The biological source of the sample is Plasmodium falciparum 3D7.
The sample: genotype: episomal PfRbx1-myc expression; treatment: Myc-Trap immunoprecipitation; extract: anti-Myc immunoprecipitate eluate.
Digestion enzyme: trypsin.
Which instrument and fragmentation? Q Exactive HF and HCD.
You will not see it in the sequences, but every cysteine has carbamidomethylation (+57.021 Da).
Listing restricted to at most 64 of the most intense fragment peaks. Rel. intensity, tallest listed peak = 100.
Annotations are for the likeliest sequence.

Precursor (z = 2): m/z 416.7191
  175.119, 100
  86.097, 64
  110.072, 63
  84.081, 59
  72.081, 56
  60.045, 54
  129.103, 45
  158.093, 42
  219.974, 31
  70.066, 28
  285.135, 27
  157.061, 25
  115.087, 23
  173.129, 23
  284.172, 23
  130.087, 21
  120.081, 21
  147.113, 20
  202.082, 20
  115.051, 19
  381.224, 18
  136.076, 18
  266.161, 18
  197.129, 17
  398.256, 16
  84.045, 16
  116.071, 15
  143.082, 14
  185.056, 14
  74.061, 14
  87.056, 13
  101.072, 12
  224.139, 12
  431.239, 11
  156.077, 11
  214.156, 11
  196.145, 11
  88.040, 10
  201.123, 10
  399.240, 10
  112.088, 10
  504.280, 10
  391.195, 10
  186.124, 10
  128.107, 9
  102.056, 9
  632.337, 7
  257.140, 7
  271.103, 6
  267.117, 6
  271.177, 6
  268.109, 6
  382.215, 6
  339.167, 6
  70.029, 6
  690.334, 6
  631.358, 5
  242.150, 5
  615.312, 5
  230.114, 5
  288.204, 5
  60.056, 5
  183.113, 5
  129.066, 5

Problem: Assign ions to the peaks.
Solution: 147.11: y1 +K, 284.17: y2 +H, 431.24: y3 +F, 631.36: y5 +SI, 202.08: b2 +SN, 129.10: y1-H2O, 130.09: y1-NH3, 266.16: y2-H2O, 185.06: b2-NH3, 271.10: b3-H2O, 60.05: a1, 84.08: Imm-K-NH3, 86.10: Imm-L/I, 87.06: Imm-N, 110.07: Imm-H, 120.08: Imm-F

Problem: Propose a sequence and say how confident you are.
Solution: {"SNSIFHK": "95%"}

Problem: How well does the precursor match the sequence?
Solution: Expected m/z 416.7192; deviation -0.3 ppm.

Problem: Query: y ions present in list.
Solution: y1, y2, y3 and y5.

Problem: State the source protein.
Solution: Novel putative transporter 1, putative (PF3D7_0104800, Q8I291), residues 2 to 8 (not unique: other genes encoding it, 1).

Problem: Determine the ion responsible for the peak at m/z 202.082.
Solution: m/z 202.082 is identified as b2, representing the first 2 residues (SN), charge 1+.